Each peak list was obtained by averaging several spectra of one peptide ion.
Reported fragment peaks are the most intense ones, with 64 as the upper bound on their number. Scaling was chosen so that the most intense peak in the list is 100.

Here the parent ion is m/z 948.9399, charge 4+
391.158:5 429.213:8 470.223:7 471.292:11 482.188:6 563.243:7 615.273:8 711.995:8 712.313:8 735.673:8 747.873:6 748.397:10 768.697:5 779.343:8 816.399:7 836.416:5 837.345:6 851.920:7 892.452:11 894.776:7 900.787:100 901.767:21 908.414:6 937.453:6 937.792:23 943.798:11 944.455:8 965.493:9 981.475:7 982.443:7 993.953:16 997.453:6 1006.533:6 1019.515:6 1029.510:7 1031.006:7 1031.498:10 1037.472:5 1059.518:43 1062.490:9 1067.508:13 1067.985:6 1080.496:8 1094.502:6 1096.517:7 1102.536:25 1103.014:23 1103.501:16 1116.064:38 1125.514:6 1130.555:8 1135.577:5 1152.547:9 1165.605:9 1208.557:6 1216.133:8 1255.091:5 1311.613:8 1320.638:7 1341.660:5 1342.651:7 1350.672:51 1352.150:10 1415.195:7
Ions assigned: y5 at 471.29; y9 at 1006.53; y10 at 1135.58; y18-H2O^2 at 993.95; y19-H2O^2 at 1062.49; p-H2O^4 at 944.46
Top hit: YSMPVPM[+15.9949]MNIIN[+0.9840]GGEHADNNVDIQEFM[+15.9949]IQPVGAK
Probability: 0.30
Other possibilities: YSMPVPMM[+15.9949]N[+0.9840]IINGGEHADNNVDIQEFM[+15.9949]IQPVGAK (confidence 0.05); YSMPVPM[+15.9949]MN[+0.9840]IINGGEHADNNVDIQEFM[+15.9949]IQPVGAK (confidence 0.05); YSMPVPM[+15.9949]MNIINGGEHADNN[+0.9840]VDIQEFM[+15.9949]IQPVGAK (confidence 0.05); something else (confidence 0.55)
Positional isomers that this scan does not fully resolve.

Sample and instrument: The sample under study is from Escherichia coli. MS2 fragmentation method: HCD.